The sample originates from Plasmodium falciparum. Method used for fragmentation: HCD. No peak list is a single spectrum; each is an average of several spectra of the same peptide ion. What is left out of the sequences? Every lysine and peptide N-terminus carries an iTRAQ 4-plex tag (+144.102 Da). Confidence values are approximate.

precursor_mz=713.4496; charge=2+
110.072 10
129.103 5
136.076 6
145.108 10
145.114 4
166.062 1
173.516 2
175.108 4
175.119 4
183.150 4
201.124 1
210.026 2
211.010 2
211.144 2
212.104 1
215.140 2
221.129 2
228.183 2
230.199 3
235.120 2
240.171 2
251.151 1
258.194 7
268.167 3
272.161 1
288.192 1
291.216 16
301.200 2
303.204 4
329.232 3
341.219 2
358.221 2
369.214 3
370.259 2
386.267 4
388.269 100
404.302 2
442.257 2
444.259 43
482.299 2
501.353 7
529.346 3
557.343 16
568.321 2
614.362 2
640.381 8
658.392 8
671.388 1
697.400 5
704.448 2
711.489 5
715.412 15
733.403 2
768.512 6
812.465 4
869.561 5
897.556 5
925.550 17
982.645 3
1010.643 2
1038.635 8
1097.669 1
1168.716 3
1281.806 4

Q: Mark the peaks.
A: cleaved tag at 145.108; internal PI-28 at 183.150; internal PI at 211.144; internal LT at 215.140; a1 at 230.199; b1 at 258.194; internal GPI at 268.167; internal LTG at 272.161; y1 at 291.216; b2 at 329.232; internal LTGP at 369.214; y2-18 at 370.259; y2 at 388.269; b3 at 444.259; y3 at 501.353; a4 at 529.346; b4 at 557.343; b5-18 at 640.381; b5 at 658.392; b6-18 at 697.400; parent-18^2+ at 704.448; y5 at 711.489; b6 at 715.412; y6 at 768.512; b7 at 812.465; y7 at 869.561; a8 at 897.556; b8 at 925.550; y8 at 982.645; a9 at 1010.643; b9 at 1038.635; y9 at 1097.669; y10 at 1168.716

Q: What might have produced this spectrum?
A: LADLTGPIIPK - very high, 99%

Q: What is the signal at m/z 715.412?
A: The peak at m/z 715.412 is assigned to b6, which represents the first 6 residues (LADLTG), charge 1+.

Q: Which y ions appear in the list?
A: y1, y2, y3, y5, y6, y7, y8, y9 and y10.